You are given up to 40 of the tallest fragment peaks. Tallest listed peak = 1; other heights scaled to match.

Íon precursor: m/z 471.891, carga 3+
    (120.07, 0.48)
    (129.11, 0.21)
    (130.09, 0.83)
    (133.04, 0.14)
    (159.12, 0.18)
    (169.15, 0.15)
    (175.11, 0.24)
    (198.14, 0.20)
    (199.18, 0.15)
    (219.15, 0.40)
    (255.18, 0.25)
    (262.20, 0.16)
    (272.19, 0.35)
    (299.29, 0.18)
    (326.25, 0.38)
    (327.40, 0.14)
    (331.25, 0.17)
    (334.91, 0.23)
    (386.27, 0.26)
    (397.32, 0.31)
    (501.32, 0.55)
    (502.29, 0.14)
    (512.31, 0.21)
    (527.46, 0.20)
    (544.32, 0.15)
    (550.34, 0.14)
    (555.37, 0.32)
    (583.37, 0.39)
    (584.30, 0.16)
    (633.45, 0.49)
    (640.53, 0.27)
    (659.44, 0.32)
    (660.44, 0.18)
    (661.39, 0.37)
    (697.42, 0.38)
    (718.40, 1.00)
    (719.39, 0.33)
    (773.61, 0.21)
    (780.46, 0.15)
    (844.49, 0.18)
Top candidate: APIDWIGC(cam)DNPR (high)
Monoisotopic mass: 1412.6507 Da | Explained intensity: 42% | Cleavages seen: 9 of 11 | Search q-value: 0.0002 | Protein match: Rhoptry kinase family protein ROP39 (ROP39, S8F1L0) | Neutral mass: 1412.651 Da | Order not shown by the fragments: A1-P2, I3-D4
Annotated peaks: 718.40: y_6 | 501.32: y_4 | 583.37: b_5 | 661.39: y_5 | 272.19: y_2 | 719.39: y_6 13C | 397.32: b_4 | 386.27: y_3 | 255.18: y_2-NH3 | 175.11: y_1 | 159.12: imm W | 331.25: y_5++ | 584.30: b_5 13C | 169.15: b_2 | 502.29: y_4 13C

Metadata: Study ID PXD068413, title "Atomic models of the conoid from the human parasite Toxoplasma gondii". The biological source of the sample is Toxoplasma gondii. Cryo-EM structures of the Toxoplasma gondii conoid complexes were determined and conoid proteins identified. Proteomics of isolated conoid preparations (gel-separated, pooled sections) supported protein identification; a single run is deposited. Enzyme: trypsin. Instrument used: Orbitrap Eclipse. Fragment masses are of low resolution, good to about 0.5 m/z.